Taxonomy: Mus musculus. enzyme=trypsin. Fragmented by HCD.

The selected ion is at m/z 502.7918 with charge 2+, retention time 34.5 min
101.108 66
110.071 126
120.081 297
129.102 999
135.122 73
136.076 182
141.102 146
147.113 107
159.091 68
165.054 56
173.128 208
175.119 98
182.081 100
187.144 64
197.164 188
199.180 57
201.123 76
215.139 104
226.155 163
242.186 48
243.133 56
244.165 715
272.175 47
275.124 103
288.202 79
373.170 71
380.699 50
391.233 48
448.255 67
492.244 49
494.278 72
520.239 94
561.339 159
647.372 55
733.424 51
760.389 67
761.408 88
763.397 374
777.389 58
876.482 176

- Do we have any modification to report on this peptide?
  No, none.

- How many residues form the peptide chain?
  Number of residues: 9.

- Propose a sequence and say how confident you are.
  KISDLGFPK (99%)

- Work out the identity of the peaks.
  m/z 101.108: a(1)
m/z 120.081: F immonium
m/z 129.102: y(1)-H2O
m/z 147.113: y(1)
m/z 226.155: y(2)-H2O
m/z 242.186: b(2)
m/z 244.165: y(2)
m/z 373.170: int(SDLG)
m/z 391.233: y(3)
m/z 448.255: y(4)
m/z 494.278: prec-NH3++
m/z 561.339: y(5)
m/z 763.397: y(7)
m/z 876.482: y(8)